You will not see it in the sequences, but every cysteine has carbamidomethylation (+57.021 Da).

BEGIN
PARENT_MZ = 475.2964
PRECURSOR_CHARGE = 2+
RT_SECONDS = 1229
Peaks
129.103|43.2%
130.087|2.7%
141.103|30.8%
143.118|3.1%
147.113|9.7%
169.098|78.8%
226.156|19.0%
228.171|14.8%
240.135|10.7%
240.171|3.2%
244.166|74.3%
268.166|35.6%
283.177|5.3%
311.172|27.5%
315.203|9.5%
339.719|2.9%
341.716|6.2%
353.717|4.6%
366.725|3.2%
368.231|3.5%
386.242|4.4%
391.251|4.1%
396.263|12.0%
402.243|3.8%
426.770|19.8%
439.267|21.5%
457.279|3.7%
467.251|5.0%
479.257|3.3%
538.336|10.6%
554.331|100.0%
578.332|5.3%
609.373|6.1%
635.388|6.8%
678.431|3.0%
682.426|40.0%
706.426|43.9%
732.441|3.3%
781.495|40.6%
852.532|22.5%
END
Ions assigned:
147.113,y1
244.166,y2
315.203,y3
386.242,y4
457.279,y5
554.331,y6
682.426,y7
341.716,y7^2+
781.495,y8
391.251,y8^2+
852.532,y9
426.770,y9^2+
169.098,b2
268.166,b3
396.263,b4
635.388,b7
706.426,b8
353.717,b8^2+
402.243,b9^2+
129.103,y1-H2O
130.087,y1-NH3
226.156,y2-H2O
368.231,y4-H2O
141.103,a2
240.171,a3
678.431,a8
228.171,internal VK
240.135,internal PAA
311.172,internal PAAA
Leading candidate: PAVKPAAAPK
Estimated confidence: confident, 99%
PTMs: none | Theoretical neutral mass: 948.5757 Da | Cleavages seen: 9 of 9 | Source protein: Nucleolar and coiled-body phosphoprotein 1 (NOLC1, Q14978) | Protein's organism: Homo sapiens | Measured neutral mass: 948.578 Da

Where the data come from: Material from Homo sapiens was analysed. The fragments were produced by HCD.